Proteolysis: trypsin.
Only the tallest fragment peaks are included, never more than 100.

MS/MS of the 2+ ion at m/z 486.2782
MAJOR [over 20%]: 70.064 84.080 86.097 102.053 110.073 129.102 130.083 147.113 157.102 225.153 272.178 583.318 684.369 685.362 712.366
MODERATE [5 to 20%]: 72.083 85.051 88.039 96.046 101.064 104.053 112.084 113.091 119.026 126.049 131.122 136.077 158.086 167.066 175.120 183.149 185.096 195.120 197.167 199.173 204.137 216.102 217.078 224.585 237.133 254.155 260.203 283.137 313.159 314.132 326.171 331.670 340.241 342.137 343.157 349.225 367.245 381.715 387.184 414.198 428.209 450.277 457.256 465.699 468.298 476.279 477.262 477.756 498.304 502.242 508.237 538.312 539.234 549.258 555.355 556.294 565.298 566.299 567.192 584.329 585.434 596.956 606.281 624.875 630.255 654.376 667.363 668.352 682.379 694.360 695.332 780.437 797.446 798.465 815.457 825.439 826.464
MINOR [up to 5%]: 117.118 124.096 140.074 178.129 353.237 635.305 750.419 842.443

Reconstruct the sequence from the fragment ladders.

The precursor, m/z 486.2782 with charge state 2+, has neutral mass 970.542 Da.

y series, reading in from the C-terminus, initial value water plus a proton (19.018):
y1 147.113: +128.095 = K
y2 260.203: +113.090 = L/I
y4 476.279: +216.076 = a gap, perhaps C + L/I, or D + T, or E + S
y 815.457: +339.178 = a gap, not read here
Whole peptide (MH+) minus the last y ion: 156.09 = R

Start at 1.007 (a proton) and follow the b series from the N-terminus:
b2 254.155: +253.148 = a gap, perhaps P + R
b3 367.245: +113.090 = L/I
b5 583.318: +216.073 = a gap, perhaps D + T, or E + S
b6 712.366: +129.048 = E
b7 825.439: +113.073 = L/I
From the end of the b ladder to the whole peptide (MH+, less water): 128.10 = K

b 254.155 plus y 815.457 differs from the neutral mass plus two protons by 97.06 = P
b 367.245 plus y 476.279 differs from the neutral mass plus two protons by 129.03 = E
b 583.318 plus y 476.279 differs from the neutral mass plus two protons by 87.04 = S

Matched to RPLESEIK, 970.545 Da calc. Telling L from I takes more than these masses.

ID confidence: 99%
Fragment ions:
| m/z | ion |
|---|---|
| 70.06 | P immonium |
| 84.08 | K-NH3 immonium |
| 86.10 | L/I immonium |
| 102.05 | E immonium |
| 129.10 | y1-H2O |
| 130.08 | y1-NH3 |
| 147.11 | y1 |
| 237.13 | b2-NH3 |
| 254.16 | b2 |
| 260.20 | y2 |
| 349.23 | b3-H2O |
| 367.25 | b3 |
| 476.28 | y4 |
| 477.26 | p-H2O^2 |
| 477.76 | p-NH3^2 |
| 565.30 | b5-H2O |
| 566.30 | b5-NH3 |
| 583.32 | b5 |
| 584.33 | b5 M+1 |
| 684.37 | a6 |
| 685.36 | a6 M+1 |
| 694.36 | b6-H2O |
| 695.33 | b6-NH3 |
| 712.37 | b6 |
| 797.45 | y7-H2O |
| 815.46 | y7 |
| 825.44 | b7 |